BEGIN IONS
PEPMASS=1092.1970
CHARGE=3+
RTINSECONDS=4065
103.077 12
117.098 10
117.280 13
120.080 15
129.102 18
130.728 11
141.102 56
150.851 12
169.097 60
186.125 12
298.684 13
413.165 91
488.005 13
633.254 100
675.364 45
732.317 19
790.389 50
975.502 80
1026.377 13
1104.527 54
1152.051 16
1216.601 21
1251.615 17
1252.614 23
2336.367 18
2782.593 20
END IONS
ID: (+26)-AAEDYGVIKTDMFQTVDLFEGKDMAAVQR, probability 0.40
Measured neutral mass: 3273.569 Da
Ion assignments:
675.364	y6
790.389	y7
975.502	y9
1104.527	y10
1251.615	y11
169.097	b2
413.165	b4
633.254	b6
732.317	b7
141.102	a2
186.125	GK internal
120.080	Imm-F
1252.614	y11 iso1

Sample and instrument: Species: Homo sapiens. Experimental condition: run type: fraction series; material: kidney cortex biopsy, pooled; fraction: gel slice 20. Protease used: trypsin. Spectra from Q Exactive HF.